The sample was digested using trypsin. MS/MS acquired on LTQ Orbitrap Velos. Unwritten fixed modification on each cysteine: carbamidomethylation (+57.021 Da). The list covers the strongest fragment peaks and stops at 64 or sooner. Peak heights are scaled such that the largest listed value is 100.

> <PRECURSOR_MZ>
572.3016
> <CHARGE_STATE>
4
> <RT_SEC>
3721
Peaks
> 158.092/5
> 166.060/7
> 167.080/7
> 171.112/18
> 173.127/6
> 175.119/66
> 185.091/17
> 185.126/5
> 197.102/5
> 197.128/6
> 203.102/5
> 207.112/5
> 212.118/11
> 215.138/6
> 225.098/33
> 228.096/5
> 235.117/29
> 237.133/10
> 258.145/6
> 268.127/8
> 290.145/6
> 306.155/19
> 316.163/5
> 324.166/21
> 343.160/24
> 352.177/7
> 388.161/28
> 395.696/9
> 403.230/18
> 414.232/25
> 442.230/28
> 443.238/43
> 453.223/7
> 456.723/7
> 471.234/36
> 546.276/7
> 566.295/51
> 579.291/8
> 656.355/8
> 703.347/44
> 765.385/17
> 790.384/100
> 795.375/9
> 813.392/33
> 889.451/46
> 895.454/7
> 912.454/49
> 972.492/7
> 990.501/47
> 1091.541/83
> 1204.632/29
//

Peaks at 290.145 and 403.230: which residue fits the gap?
Delta = 113.085; match: leucine or isoleucine (L/I) (residue mass 113.084).

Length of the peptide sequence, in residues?
The peptide has 21 residues.

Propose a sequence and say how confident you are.
GLFSVHPSTGVITTVSHYLDR, very high

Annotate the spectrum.
y6 at 790.384, y9 at 1091.541, y1 at 175.119, y4 at 566.295, y8 at 990.501, y7 at 889.451, y5 at 703.347, int FSVH at 471.234, int SH at 225.098, y10 at 1204.632, int HP at 235.117, int SHY at 388.161, int PSTGV at 442.230, int PSTG at 343.160, int SVH at 324.166, int SVH-H2O at 306.155, b2 at 171.112, y3 at 403.230, int PS at 185.091, int VH at 237.133, y6++ at 395.696, y5++ at 352.177, int PS-H2O at 167.080, y9++ at 546.276, y8-H2O at 972.492, int IT-H2O at 197.128, int IT at 215.138, y2 at 290.145, int TGV at 258.145, int TT at 203.102, y1-NH3 at 158.092, int SH-CO at 197.102

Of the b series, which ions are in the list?
b2.

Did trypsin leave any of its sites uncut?
Missed cleavages: none.